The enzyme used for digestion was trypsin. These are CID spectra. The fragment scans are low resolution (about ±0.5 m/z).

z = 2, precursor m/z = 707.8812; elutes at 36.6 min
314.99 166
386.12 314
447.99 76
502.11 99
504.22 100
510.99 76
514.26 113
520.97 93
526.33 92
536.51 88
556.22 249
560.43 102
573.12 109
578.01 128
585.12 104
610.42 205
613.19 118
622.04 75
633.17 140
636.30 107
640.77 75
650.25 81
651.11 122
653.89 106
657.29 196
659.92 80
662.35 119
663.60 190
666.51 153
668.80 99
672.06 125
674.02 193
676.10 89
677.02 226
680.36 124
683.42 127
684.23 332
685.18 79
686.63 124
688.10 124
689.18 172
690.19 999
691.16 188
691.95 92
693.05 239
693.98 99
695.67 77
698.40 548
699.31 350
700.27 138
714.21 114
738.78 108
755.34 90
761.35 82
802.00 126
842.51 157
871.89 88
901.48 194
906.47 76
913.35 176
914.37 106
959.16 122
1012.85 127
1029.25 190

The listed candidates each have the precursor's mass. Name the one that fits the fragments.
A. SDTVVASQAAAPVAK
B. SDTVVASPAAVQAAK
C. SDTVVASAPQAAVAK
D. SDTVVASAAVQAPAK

D, that is, SDTVVASAAVQAPAK.

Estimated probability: 99%
Annotation: 698.40 p-H2O^2 | 684.23 y7 | 386.12 y4 | 901.48 b10 | 1029.25 b11 | 913.35 y10 | 314.99 y3 | 842.51 y9 | 613.19 y6 | 514.26 y5 | 573.12 b6 | 914.37 y10 13C | 502.11 b5 | 755.34 y8 | 685.18 y7 13C